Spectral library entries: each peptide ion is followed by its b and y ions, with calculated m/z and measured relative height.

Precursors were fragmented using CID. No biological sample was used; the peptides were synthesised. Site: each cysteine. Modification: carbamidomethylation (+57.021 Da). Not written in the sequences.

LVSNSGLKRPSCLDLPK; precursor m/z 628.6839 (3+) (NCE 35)
- x 213.160 intensity 3.8 annotation b2
- x 244.166 intensity 5.0 annotation y2
- x 293.184 intensity 0.8 annotation y5^2
- x 300.192 intensity 2.2 annotation b3
- x 357.250 intensity 9.4 annotation y3
- x 373.199 intensity 1.3 annotation y6^2
- x 400.237 intensity 2.1 annotation b8^2
- x 414.235 intensity 1.4 annotation b4
- x 465.242 intensity 1.3 annotation y8^2
- x 472.277 intensity 8.6 annotation y4
- x 478.288 intensity 2.2 annotation b9^2
- x 501.267 intensity 6.2 annotation b5
- x 543.292 intensity 4.5 annotation y9^2
- x 558.288 intensity 34.2 annotation b6
- x 570.330 intensity 6.7 annotation b11^2
- x 585.361 intensity 11.8 annotation y5
- x 607.340 intensity 47.6 annotation y10^2
- x 650.346 intensity 1.6 annotation b12^2
- x 663.882 intensity 2.1 annotation y11^2
- x 671.372 intensity 3.1 annotation b7
- x 692.392 intensity 9.3 annotation y12^2
- x 735.909 intensity 11.0 annotation y13^2
- x 745.391 intensity 2.6 annotation y6
- x 764.401 intensity 35.0 annotation b14^2
- x 792.930 intensity 9.2 annotation y14^2
- x 799.467 intensity 3.7 annotation b8
- x 820.943 intensity 17.3 annotation b15^2
- x 832.423 intensity 2.4 annotation y7
- x 836.446 intensity 100.0 annotation y15^2
- x 869.469 intensity 5.7 annotation b16^2
- x 885.980 intensity 9.2 annotation y16^2
- x 929.476 intensity 2.5 annotation y8
- x 955.568 intensity 1.0 annotation b9
- x 1052.621 intensity 0.2 annotation b10
- x 1085.577 intensity 0.3 annotation y9
- x 1299.684 intensity 0.1 annotation b12
- x 1412.768 intensity 0.2 annotation b13
- x 1527.795 intensity 0.2 annotation b14

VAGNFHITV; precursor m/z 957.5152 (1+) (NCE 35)
- x 332.218 intensity 0.3 annotation y3
- x 342.177 intensity 0.1 annotation b4
- x 469.277 intensity 5.7 annotation y4
- x 489.246 intensity 0.8 annotation b5
- x 616.345 intensity 1.5 annotation y5
- x 626.305 intensity 27.1 annotation b6
- x 730.388 intensity 0.8 annotation y6
- x 739.389 intensity 100.0 annotation b7
- x 787.410 intensity 5.5 annotation y7
- x 840.436 intensity 28.3 annotation b8
- x 858.447 intensity 3.6 annotation y8

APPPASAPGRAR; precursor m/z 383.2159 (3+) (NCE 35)
- x 169.097 intensity 15.7 annotation b2
- x 175.119 intensity 0.6 annotation y1
- x 246.156 intensity 0.1 annotation y2
- x 266.150 intensity 2.5 annotation b3
- x 278.669 intensity 0.1 annotation y5^2
- x 314.188 intensity 0.6 annotation y6^2
- x 357.704 intensity 0.2 annotation y7^2
- x 363.203 intensity 0.1 annotation b4
- x 393.222 intensity 0.4 annotation y8^2
- x 402.257 intensity 0.2 annotation y3
- x 441.749 intensity 12.7 annotation y9^2
- x 451.746 intensity 0.2 annotation b10^2
- x 459.279 intensity 0.5 annotation y4
- x 487.264 intensity 0.2 annotation b11^2
- x 490.275 intensity 100.0 annotation y10^2
- x 521.272 intensity 0.1 annotation b6
- x 538.802 intensity 2.2 annotation y11^2
- x 556.331 intensity 0.2 annotation y5
- x 592.309 intensity 0.1 annotation b7
- x 714.401 intensity 0.1 annotation y7
- x 902.484 intensity 0.1 annotation b10